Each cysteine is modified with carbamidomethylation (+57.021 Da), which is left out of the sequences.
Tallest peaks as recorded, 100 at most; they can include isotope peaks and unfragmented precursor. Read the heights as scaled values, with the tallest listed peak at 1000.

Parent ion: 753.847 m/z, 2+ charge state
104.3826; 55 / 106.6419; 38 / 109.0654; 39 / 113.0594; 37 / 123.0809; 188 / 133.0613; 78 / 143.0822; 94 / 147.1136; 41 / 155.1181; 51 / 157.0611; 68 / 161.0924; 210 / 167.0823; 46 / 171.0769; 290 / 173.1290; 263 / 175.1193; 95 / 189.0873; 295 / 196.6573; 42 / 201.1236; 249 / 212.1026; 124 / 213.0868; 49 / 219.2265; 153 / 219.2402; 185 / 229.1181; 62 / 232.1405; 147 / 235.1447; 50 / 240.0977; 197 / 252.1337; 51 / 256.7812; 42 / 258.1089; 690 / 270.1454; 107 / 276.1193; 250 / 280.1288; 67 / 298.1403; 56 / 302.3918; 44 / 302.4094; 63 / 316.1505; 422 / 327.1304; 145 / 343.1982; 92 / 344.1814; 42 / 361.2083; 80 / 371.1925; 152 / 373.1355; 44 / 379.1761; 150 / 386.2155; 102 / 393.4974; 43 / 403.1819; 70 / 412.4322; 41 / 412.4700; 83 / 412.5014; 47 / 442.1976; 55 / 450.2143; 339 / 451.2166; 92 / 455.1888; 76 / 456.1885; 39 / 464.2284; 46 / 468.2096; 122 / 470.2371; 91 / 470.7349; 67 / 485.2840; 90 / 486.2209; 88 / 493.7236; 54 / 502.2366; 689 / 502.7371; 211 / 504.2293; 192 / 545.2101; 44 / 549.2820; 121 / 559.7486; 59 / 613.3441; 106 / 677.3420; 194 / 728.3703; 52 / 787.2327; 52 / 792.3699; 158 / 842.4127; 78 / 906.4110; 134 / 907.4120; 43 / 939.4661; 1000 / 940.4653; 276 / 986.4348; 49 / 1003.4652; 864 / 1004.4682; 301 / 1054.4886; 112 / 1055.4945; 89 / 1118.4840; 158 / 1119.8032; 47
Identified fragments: 175.12 y1+ +R | 232.14 y2+ +G | 379.18 y3+ +M(ox) | 450.21 y4+ +A | 549.28 y5+ +V | 677.34 y6+ +Q | 792.37 y7+ +D | 906.41 y8+ +N | 1003.47 y9+ +P | 502.24 y9++ | 1118.48 y10+ +D | 559.75 y10++ | 189.09 b2+ +TS | 276.12 b3+ +S | 504.23 b5+ +LD | 386.22 y4-CH4SO+ | 485.28 y5-CH4SO+ | 613.34 y6-CH4SO+ | 728.37 y7-CH4SO+ | 842.41 y8-CH4SO+ | 939.47 y9-CH4SO+ | 986.43 y9-NH3+ | 470.24 y9-CH4SO++ | 493.72 y9-NH3++ | 1054.49 y10-CH4SO+ | 171.08 b2-H2O+ | 258.11 b3-H2O+ | 371.19 b4-H2O+ | 486.22 b5-H2O+ | 161.09 a2+ | 173.13 SL-CO internal | 201.12 SL internal | 212.10 PN internal | 213.09 DP internal | 229.12 LD internal | 298.14 SLD-H2O internal | 316.15 SLD internal | 327.13 DPN internal | 403.18 SSLD internal | 455.19 PNDQ internal | 451.22 y4+ isotope | 456.19 PNDQ internal isotope | 470.73 y9-CH4SO++ isotope | 502.74 y9++ isotope | 907.41 y8+ isotope | 940.47 y9-CH4SO+ isotope | 1004.47 y9+ isotope | 1055.49 y10-CH4SO+ isotope
Proposed peptide: TSSLDPNDQVAM(ox)GR
Confidence: confident, 99%
Theoretical neutral mass: 1505.6780 Da; Explained intensity: 79%; Bond coverage: 12 of 13; From protein: Protein AATF (AATF, Q9NY61); Organism: Homo sapiens; Residues whose order the peaks leave open: T1-S2

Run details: Organism(s): Homo sapiens. Proteins were subjected to digestion with trypsin. Mass spectrometer: Q Exactive. Fragmentation method: HCD.